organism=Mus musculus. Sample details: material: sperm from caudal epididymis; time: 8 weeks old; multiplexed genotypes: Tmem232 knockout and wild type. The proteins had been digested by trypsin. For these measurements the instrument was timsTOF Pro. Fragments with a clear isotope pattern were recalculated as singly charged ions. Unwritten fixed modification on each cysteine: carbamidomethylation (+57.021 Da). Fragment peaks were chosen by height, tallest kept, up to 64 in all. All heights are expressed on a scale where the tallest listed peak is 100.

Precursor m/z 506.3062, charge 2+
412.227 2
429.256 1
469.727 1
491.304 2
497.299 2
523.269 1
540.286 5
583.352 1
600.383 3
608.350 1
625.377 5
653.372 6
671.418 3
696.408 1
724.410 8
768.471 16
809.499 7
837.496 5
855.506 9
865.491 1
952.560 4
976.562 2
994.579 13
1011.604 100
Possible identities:
1. RSPAQIALR [0.99]
Molecular formula: C43H78N16O12
Precursor error: -0.7 ppm
Matched intensity: 86%
Cleavages seen: 8 of 8
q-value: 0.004
Taxon: Mus musculus
Marked peaks: 1011.604: parent | 768.471: y7 | 855.506: y8 | 724.410: b7 | 809.499: a8 | 653.372: b6 | 540.286: b5 | 625.377: a6 | 837.496: b8 | 671.418: y6 | 600.383: y5 | 497.299: parent-H2O^2+ | 412.227: b4 | 583.352: y5-NH3